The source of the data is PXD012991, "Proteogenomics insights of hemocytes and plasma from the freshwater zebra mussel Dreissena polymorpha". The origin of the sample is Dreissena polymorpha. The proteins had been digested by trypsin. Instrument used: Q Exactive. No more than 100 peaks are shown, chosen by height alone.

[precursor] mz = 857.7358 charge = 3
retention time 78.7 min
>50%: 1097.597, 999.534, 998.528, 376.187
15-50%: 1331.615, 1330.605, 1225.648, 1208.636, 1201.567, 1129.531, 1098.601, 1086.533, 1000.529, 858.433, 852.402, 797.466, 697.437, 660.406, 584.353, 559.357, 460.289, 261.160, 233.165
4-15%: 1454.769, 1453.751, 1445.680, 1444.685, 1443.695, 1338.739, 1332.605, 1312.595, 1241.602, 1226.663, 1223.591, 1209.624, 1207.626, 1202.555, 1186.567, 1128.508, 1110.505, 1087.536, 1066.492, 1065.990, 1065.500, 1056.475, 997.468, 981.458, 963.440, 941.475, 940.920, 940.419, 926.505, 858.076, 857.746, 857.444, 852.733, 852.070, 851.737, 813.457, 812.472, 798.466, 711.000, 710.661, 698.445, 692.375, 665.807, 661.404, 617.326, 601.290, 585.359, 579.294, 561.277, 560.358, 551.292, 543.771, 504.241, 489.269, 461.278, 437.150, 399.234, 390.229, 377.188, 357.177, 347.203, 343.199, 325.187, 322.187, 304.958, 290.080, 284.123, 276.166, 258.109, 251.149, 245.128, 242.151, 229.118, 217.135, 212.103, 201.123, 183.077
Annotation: y2 = 276.17, y3 = 347.20, y4 = 460.29, y5 = 559.36, y6 = 660.41, y7 = 797.47, y7++ = 399.23, y8 = 926.51, y9 = 1086.53, y9++ = 543.77, y10 = 1201.57, y10++ = 601.29, y11 = 1330.61, y11++ = 665.81, y12 = 1443.70, y15++ = 940.42, y17++ = 1065.50, b3 = 258.11, b6 = 579.29, b7 = 692.38, b8 = 852.40, b9 = 981.46, b10 = 1128.51, b11 = 1241.60, b18++ = 1056.48, y6-NH3++ = 322.19, y7-H2O++ = 390.23, y11-H2O = 1312.60, b2-H2O = 183.08, b6-H2O = 561.28, b9-H2O = 963.44, b10-H2O = 1110.51, b11-H2O = 1223.59, a6 = 551.29, p-H2O+++ = 851.74, internal AGL = 242.15, internal C(cam)EF = 437.15, y5 isotope = 560.36, y6 isotope = 661.40, y7 isotope = 798.47, p-H2O+++ isotope = 852.07, y15++ isotope = 940.92, y9 isotope = 1087.54, y11 isotope = 1331.62
Proposed sequence: EAGLAHLC(cam)EFIEDC(cam)EHTVLATR
Probability correct: 0.99
Error: -1.5 ppm | Explained intensity: 37% | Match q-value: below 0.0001 | Protein's organism: Dreissena polymorpha